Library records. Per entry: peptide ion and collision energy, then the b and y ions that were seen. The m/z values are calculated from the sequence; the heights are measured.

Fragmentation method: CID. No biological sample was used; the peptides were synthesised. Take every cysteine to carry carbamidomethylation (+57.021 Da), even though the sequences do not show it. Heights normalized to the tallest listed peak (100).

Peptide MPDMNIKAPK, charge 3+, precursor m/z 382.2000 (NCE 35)
147.113 1 y1
158.105 1 y3++
229.101 1 b2
244.166 1 y2
278.694 1 y5++
315.203 1 y3
335.716 1 y6++
344.127 1 b3
401.236 2 y7++
415.699 1 b7++
443.298 1 y4
451.217 1 b8++
458.750 5 y8++
475.168 1 b4
499.744 1 b9++
507.276 100 y9++
556.382 1 y5
589.211 1 b5
670.425 1 y6
702.295 1 b6
801.465 1 y7
830.390 1 b7
901.427 1 b8
916.492 1 y8

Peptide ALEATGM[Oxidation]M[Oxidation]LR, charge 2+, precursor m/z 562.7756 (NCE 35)
175.119 8 y1
185.128 21 b2
288.203 8 y2
314.171 21 b3
320.151 1 y5++
370.675 10 y6++
385.208 24 b4
406.194 4 y7++
435.238 12 y3
470.715 74 y8++
486.256 39 b5
527.257 7 y9++
543.277 6 b6
582.274 14 y4
639.295 100 y5
690.313 5 b7
740.343 73 y6
811.380 70 y7
837.348 5 b8
940.423 28 y8
950.432 20 b9

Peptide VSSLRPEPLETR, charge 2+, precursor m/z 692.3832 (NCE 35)
274.140 1 b3
276.167 45 y2
372.698 1 y6++
385.214 1 b7++
387.224 2 b4
405.209 2 y3
421.224 1 y7++
433.740 1 b8++
499.275 2 y8++
518.293 1 y4
543.325 22 b5
554.803 1 b10++
555.817 3 y9++
599.333 5 y10++
605.327 1 b11++
615.346 45 y5
640.378 3 b6
642.849 2 y11++
744.389 1 y6
769.420 44 b7
841.441 68 y7
866.473 1 b8
979.557 11 b9
997.543 1 y8
1108.600 100 b10
1110.627 3 y9
1197.659 1 y10
1209.647 8 b11

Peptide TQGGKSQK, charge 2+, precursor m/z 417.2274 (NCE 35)
147.113 3 y1
230.114 25 b2
274.164 2 y5++
275.171 9 y2
362.203 10 y3
366.704 8 y7++
472.251 16 b5
490.298 3 y4
547.320 9 y5
604.341 100 y6
687.342 11 b7

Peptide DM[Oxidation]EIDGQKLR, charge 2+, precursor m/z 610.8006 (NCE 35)
175.119 2 y1
263.070 14 b2
288.203 8 y2
301.193 1 y5++
358.706 2 y6++
392.112 25 b3
415.248 8 y7++
416.298 9 y3
467.203 1 b8++
479.769 15 y8++
505.196 11 b4
523.745 1 b9++
544.357 8 y4
553.287 100 y9++
601.378 76 y5
620.223 4 b5
677.245 1 b6
716.405 61 y6
805.303 3 b7
829.489 31 y7
933.398 1 b8
958.532 24 y8
1046.482 7 b9
1105.567 1 y9

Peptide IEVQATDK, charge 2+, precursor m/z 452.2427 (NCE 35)
147.113 2 y1
217.616 1 y4++
243.134 49 b2
262.140 3 y2
331.179 3 y6++
342.202 8 b3
363.187 4 y3
434.225 29 y4
470.261 3 b4
541.298 2 b5
562.283 17 y5
642.346 2 b6
661.352 100 y6
757.373 6 b7
790.394 13 y7

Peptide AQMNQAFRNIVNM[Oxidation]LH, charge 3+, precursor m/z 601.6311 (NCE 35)
200.103 4 b2
265.623 1 y4++
269.161 1 y2
315.157 1 y5++
331.143 1 b3
416.196 1 y3
445.186 1 b4
474.229 3 b8++
506.771 8 y8++
530.239 11 y4
531.251 11 b9++
573.245 4 b5
580.306 11 y9++
587.793 12 b10++
615.824 5 y10++
629.308 31 y5
637.327 4 b11++
644.282 2 b6
679.854 4 y11++
694.349 1 b12++
736.875 22 y12++
742.392 2 y6
767.866 3 b13++
791.350 1 b7
802.395 100 y13++
824.408 3 b14++
856.435 2 y7
866.424 1 y14++
947.452 1 b8
1012.536 1 y8
1061.495 1 b9
1159.604 1 y9
1174.579 1 b10
1273.647 1 b11
1534.725 1 b13

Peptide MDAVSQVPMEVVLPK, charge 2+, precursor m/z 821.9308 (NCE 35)
244.166 4 y2
247.075 2 b2
318.112 7 b3
357.250 6 y3
408.238 1 y7++
417.180 9 b4
456.318 3 y4
504.212 3 b5
506.299 1 y9++
555.386 3 y5
570.328 1 y10++
632.271 12 b6
663.378 4 y12++
684.429 2 y6
698.897 3 y13++
731.339 45 b7
815.470 1 y7
912.522 100 y8
959.432 2 b9
1011.591 33 y9
1088.475 1 b10
1139.649 13 y10
1187.543 4 b11
1226.681 38 y11
1286.612 9 b12
1325.750 2 y12
1396.787 1 y13
1399.696 17 b13
1496.749 1 b14

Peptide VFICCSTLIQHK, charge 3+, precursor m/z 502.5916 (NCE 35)
142.589 1 y2++
147.113 1 y1
247.144 17 b2
263.161 1 y4++
284.172 1 y2
360.228 2 b3
370.227 1 y6++
412.230 2 y3
413.743 2 y7++
493.758 28 y8++
520.259 1 b4
525.314 3 y4
573.773 16 y9++
630.315 100 y10++
638.398 2 y5
703.850 33 y11++
739.446 1 y6
767.321 1 b6
826.478 1 y7
981.453 1 b8
986.509 1 y8

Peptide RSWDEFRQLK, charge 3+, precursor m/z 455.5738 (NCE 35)
147.113 9 y1
244.140 7 b2
260.197 7 y2
272.682 4 y4++
273.127 1 b4++
337.648 5 b5++
346.216 83 y5++
388.255 5 y3
410.737 71 y6++
411.182 71 b6++
430.220 9 b3
468.251 7 y7++
489.233 41 b7++
544.357 11 y4
545.247 100 b4
553.262 52 b8++
561.291 11 y8++
604.807 6 y9++
609.804 69 b9++
674.289 47 b5
691.425 7 y5
820.468 2 y6
821.358 1 b6
935.495 1 y7
977.459 1 b7
1105.517 1 b8
1121.574 1 y8

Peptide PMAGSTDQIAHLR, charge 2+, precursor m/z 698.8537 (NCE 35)
229.101 14 b2
288.203 16 y2
300.138 15 b3
357.159 7 b4
369.224 4 y6++
425.262 55 y3
444.191 12 b5
477.262 7 y8++
496.299 74 y4
520.778 7 y9++
545.239 8 b6
549.289 33 y10++
555.256 4 b11++
584.807 100 y11++
609.383 42 y5
611.798 8 b12++
650.327 71 y12++
660.266 44 b7
737.442 62 y6
788.324 13 b8
852.469 35 y7
901.408 26 b9
953.516 57 y8
972.445 20 b10
1040.548 25 y9
1097.570 60 y10
1109.504 24 b11
1168.607 81 y11
1222.589 38 b12
1299.647 3 y12